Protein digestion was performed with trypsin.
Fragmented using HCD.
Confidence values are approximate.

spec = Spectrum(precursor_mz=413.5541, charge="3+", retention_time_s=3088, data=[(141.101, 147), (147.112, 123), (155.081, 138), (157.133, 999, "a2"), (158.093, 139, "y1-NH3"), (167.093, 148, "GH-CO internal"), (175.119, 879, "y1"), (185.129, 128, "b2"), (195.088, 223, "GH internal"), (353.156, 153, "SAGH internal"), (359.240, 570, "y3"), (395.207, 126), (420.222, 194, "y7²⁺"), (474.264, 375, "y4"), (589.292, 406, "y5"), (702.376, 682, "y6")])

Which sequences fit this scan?
ALSAGHIDDALR (0.99)

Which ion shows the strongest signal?
The peak at m/z 157.133 belongs to a2, i.e. the first 2 residues (AL), charge 1+, minus CO.